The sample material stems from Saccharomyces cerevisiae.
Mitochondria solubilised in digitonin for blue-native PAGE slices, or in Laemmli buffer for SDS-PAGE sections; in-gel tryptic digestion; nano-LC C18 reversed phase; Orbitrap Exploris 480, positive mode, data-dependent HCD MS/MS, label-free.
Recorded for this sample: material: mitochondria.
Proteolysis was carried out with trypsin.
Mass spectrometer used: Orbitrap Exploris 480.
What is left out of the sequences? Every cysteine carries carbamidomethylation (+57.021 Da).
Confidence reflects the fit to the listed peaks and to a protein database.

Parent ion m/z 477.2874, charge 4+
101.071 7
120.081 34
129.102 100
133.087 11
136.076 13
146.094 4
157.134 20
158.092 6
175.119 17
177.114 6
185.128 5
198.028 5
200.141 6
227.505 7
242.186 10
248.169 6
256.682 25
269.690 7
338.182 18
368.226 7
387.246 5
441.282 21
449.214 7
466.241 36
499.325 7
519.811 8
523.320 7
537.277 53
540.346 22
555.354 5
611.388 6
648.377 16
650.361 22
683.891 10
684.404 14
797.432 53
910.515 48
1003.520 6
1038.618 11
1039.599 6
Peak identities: 175.119 = y1 +R, 338.182 = y2 +Y, 466.241 = y3 +Q, 537.277 = y4 +A, 650.361 = y5 +L, 797.432 = y6 +F, 910.515 = y7 +L, 1038.618 = y8 +K, 519.811 = y8++, 648.377 = y11++ +GSL, 683.891 = y12++ +A, 185.128 = b2 +AL, 441.282 = b4 +KQ, 540.346 = b5 +V, 611.388 = b6 +A, 555.354 = b11++, 158.092 = y1-NH3, 449.214 = y3-NH3, 523.320 = b5-NH3, 157.134 = a2, 242.186 = internal-LK, 101.071 = imm(Q), 120.081 = imm(F), 136.076 = imm(Y)
Top candidate: ALKQVAGSLKLFLAQYR (confident)
PTMs: none
Formula: C89H148N24O22
Calculated mass: 1905.1200 Da
Precursor error: +0.3 ppm
Explained intensity: 67%
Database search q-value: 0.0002
Order not fixed by the main ion series: A1-L2, K3-Q4, G7-L9